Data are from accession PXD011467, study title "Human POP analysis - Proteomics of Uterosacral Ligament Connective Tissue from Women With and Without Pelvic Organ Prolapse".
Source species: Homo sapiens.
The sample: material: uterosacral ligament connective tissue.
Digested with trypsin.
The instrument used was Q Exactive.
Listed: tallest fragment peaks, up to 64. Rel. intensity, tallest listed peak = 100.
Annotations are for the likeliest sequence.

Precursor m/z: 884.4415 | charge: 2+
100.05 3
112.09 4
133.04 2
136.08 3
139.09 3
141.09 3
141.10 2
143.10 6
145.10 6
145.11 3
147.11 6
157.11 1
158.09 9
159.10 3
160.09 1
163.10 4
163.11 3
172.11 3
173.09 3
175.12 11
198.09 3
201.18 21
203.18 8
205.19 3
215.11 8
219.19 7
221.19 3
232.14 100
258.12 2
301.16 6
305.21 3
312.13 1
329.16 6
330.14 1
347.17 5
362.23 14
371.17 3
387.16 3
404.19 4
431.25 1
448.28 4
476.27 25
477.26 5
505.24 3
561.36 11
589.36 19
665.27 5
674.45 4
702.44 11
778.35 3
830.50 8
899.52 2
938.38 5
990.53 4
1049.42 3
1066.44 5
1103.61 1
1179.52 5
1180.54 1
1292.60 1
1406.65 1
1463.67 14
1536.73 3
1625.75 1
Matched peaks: 175.12 -> y1 +R, 232.14 -> y2 +G, 347.17 -> y3 +N(+0.98), 404.19 -> y4 +G, 505.24 -> y5 +T, 665.27 -> y6 +C(+57.02), 778.35 -> y7 +I, 938.38 -> y8 +C(+57.02), 1066.44 -> y9 +Q, 1179.52 -> y10 +L, 1292.60 -> y11 +L, 1406.65 -> y12 +N, 362.23 -> b1 +(+304.21)-G, 476.27 -> b2 +N, 589.36 -> b3 +L, 702.44 -> b4 +L, 830.50 -> b5 +Q, 990.53 -> b6 +C(+57.02), 1103.61 -> b7 +I, 1536.73 -> b11, 157.11 -> y1-H2O, 158.09 -> y1-NH3, 215.11 -> y2-NH3, 329.16 -> y3-H2O, 330.14 -> y3-NH3, 387.16 -> y4-NH3, 1049.42 -> y9-NH3, 448.28 -> a2, 561.36 -> a3, 674.45 -> a4, 112.09 -> Imm-R-NH3, 133.04 -> Imm-C(cam), 305.21 -> cleaved tag
Best match: (+304.21)-GNLLQC(+57.02)IC(+57.02)TGN(+0.98)GR
ID confidence: 0.99
Mods: an iTRAQ 8-plex tag on the N-terminus, carbamidomethylation on C6, carbamidomethylation on C8 and deamidation on N11
Chemical formula: C64[13C]7H122N23[15N]O24S2
Error: -1.5 ppm